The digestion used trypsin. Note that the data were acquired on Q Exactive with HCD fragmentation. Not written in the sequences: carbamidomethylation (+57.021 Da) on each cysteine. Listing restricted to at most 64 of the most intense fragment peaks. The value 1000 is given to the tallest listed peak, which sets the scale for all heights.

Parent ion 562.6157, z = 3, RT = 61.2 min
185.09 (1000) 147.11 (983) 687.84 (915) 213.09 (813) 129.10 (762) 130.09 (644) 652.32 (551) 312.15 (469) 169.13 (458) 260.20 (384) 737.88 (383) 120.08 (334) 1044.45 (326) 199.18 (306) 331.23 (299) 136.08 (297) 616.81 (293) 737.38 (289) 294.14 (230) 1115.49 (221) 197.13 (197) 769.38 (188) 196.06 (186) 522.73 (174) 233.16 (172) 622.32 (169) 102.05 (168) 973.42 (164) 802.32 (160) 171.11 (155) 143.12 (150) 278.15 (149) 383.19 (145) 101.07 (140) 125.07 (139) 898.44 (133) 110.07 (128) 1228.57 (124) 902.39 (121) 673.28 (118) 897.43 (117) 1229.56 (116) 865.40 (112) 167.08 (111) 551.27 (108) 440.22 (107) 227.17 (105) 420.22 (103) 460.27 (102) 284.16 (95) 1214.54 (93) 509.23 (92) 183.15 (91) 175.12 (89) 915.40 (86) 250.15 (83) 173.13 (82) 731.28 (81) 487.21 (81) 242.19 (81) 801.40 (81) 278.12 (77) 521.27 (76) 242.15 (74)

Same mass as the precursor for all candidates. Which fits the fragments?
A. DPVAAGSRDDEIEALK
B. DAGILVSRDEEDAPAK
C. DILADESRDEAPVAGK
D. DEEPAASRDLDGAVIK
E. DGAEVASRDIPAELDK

Candidate A. A count of matched b and y ions gives 11 for A, 1 for B, 1 for C, 2 for D and 1 for E.

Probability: 99%
Assignments:
147.11: y1+
260.20: y2+
331.23: y3+
460.27: y4+
616.81: y11++
652.32: y12++
687.84: y13++
737.38: y14++
213.09: b2+
312.15: b3+
383.19: b4+
129.10: y1-H2O+
130.09: y1-NH3+
242.19: y2-H2O+
294.14: b3-H2O+
185.09: a2+
284.16: a3+
143.12: internal-VA-CO
169.13: internal-PV-CO
171.11: internal-VA
197.13: internal-PV
242.15: internal-VAA
102.05: imm. E
737.88: y14++ 13C